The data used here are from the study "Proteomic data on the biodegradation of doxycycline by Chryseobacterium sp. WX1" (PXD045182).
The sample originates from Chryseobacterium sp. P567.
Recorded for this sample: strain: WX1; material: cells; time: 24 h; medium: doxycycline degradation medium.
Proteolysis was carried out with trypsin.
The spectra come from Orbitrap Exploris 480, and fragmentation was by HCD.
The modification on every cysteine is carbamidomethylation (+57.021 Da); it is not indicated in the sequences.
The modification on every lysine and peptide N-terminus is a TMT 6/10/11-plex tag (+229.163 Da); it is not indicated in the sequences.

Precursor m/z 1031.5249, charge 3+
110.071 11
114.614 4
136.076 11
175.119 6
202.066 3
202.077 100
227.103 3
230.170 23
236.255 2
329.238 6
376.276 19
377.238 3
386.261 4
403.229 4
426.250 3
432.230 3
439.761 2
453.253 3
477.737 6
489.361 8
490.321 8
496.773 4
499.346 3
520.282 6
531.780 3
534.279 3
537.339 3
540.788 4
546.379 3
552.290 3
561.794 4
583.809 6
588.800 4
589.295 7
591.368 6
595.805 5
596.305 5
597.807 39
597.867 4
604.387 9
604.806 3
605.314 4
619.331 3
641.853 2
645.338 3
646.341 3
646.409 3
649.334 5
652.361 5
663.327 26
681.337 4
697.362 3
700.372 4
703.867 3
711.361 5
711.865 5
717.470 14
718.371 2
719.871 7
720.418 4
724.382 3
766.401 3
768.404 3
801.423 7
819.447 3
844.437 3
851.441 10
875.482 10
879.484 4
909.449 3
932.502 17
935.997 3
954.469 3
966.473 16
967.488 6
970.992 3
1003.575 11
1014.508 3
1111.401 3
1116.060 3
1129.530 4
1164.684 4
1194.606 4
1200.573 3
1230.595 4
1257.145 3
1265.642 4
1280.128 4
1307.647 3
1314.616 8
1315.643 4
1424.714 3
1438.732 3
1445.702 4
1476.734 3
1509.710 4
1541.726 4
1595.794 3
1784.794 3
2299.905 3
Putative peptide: GHLDNISNNMLIGAVNAYN[Deamidated]METNK
Match confidence: 99%
Monoisotopic mass: 3091.5473 Da
Precursor mass error: +1.8 ppm
Matched intensity: 39%
Bonds covered: 18 of 23
Observed mass: 3091.553 Da
Residues whose order the peaks leave open: G1-L3, S7-N8, G13-V15
Fragment ions: {"imm(H)": 110.071, "imm(Y)": 136.076, "tag ion": 230.170, "y1": 376.276, "y2": 490.321, "b8-H2O²⁺": 531.780, "b3": 537.339, "b8²⁺": 540.788, "b9-H2O²⁺": 588.800, "b9-NH3²⁺": 589.295, "y3": 591.368, "b9²⁺": 597.807, "b4": 652.361, "b10²⁺": 663.327, "b11-NH3²⁺": 711.361, "b11-NH3²⁺+i": 711.865, "b11²⁺": 719.871, "y4": 720.418, "b5": 766.401, "y5": 851.441, "b6": 879.484, "y6": 966.473, "y7": 1129.530, "b9": 1194.606, "y8": 1200.573, "b10-H2O": 1307.647, "y9": 1314.616, "b11": 1438.732, "y12": 1541.726}